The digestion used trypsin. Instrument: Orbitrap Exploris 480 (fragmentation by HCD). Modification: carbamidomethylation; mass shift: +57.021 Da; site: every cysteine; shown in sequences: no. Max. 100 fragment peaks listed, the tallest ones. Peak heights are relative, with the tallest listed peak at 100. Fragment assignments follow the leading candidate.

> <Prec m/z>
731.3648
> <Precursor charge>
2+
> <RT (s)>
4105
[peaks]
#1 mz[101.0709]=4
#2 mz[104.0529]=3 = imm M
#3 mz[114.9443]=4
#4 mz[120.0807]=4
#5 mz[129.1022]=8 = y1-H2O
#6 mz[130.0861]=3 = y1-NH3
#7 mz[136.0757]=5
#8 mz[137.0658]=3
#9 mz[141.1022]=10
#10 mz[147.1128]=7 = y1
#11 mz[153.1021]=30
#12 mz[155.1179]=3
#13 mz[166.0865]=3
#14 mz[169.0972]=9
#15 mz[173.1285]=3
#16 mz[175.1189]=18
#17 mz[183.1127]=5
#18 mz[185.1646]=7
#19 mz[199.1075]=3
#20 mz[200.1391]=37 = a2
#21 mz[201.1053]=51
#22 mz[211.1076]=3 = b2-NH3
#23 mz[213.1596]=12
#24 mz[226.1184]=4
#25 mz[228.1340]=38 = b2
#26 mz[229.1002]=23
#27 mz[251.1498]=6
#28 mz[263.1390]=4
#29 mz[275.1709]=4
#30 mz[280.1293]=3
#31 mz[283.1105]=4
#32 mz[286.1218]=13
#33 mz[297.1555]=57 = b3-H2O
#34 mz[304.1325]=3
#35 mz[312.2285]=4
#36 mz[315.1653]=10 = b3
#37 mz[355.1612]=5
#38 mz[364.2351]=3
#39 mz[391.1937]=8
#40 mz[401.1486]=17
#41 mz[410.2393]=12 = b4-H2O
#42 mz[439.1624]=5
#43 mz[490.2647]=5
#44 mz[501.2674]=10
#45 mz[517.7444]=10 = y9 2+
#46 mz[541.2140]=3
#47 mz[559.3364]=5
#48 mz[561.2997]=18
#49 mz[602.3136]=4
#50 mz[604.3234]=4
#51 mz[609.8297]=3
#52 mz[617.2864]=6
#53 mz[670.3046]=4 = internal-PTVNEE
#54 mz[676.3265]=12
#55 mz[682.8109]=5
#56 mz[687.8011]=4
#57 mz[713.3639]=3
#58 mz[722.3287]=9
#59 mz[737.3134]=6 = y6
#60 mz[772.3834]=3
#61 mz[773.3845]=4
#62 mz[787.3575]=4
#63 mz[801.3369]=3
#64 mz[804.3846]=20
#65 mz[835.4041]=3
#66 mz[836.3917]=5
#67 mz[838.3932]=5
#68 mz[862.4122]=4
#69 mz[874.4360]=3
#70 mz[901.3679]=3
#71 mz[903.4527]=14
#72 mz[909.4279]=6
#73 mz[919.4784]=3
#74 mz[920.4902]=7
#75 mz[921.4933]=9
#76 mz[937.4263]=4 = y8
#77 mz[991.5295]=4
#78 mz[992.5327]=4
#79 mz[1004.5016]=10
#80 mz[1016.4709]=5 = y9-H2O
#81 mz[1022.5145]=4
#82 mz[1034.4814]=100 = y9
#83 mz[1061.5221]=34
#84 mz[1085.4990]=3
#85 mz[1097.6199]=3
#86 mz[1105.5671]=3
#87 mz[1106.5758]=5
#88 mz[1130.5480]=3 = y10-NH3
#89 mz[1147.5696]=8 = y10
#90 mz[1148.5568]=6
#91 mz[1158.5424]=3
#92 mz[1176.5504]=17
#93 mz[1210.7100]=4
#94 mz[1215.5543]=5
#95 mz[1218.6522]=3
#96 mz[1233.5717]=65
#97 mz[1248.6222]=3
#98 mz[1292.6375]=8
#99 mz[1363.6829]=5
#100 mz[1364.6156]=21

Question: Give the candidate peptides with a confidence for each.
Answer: NLSIPTVNEEMSK
Estimated probability: 0.99

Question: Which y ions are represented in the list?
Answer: y1, y6, y8, y9 and y10.

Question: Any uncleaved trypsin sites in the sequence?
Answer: It has none.

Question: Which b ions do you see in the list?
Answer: b2 and b3.

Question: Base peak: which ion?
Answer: What appears at m/z 1034.4814 is y9, namely the last 9 residues (PTVNEEMSK), charge 1+.